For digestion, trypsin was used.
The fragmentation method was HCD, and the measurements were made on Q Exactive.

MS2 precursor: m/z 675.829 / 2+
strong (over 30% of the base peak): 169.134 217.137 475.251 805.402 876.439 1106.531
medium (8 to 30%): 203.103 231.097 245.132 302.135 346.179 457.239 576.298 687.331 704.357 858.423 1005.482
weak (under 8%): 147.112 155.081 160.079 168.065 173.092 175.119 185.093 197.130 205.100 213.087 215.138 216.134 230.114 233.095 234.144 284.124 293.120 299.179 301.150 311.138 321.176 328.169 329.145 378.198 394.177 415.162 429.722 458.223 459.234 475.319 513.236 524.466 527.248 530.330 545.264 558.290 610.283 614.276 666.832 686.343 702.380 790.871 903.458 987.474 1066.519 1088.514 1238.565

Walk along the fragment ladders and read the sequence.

Since the precursor at m/z 675.829 has charge 2+, its neutral mass is 1349.643 Da.

The y-ion series, read from the C-terminus, with a start of 19.018 (water plus a proton):
y1 147.112: +128.094 = K
y2 234.144: +87.032 = S
y3 321.176: +87.032 = S
y4 378.198: +57.022 = G
y5 475.251: +97.053 = P
y6 576.298: +101.047 = T
y7 704.357: +128.059 = Q
y8 805.402: +101.045 = T
y9 876.439: +71.037 = A
y10 1005.482: +129.043 = E
y11 1106.531: +101.049 = T
Interval from the last y ion to the full peptide (MH+): 244.12 = a gap consistent with F + P, or L/I + M

b ions, from the N-terminus, starting at a proton (1.007):
b2 245.132: +244.125 = a gap consistent with F + P, or L/I + M
b3 346.179: +101.047 = T

Result: {244.125}TEATQTPGSSK, incomplete where a mass is shown.

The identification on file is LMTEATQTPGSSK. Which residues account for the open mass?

LM accounts for the 244.125 gap (calc. 244.125).
The whole peptide comes to 1349.650 Da, against 1349.643 measured.

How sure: almost certain
Peak annotations:
- y(1), 147.112
- int PG, 155.081
- int AT, 173.092
- int TE-CO, 203.103
- int MT-CO, 205.100
- int TE-H2O, 213.087
- y(2)-H2O, 216.134
- a(2), 217.137
- int TQ, 230.114
- int TE, 231.097
- int MT, 233.095
- y(2), 234.144
- b(2), 245.132
- int TEA-H2O, 284.124
- int ATQ, 301.150
- int TEA, 302.135
- y(3), 321.176
- b(3)-H2O, 328.169
- int PGSS, 329.145
- b(3), 346.179
- y(4), 378.198
- y(9)-H2O(2+), 429.722
- y(5)-H2O, 457.239
- y(5)-NH3, 458.223
- y(5), 475.251
- y(6)-H2O, 558.290
- y(6), 576.298
- y(12)-H2O(2+), 610.283
- y(7)-H2O, 686.343
- y(7)-NH3, 687.331
- y(7), 704.357
- y(8), 805.402
- y(9)-H2O, 858.423
- y(9), 876.439
- y(10)-H2O, 987.474
- y(10), 1005.482
- y(11)-H2O, 1088.514
- y(11), 1106.531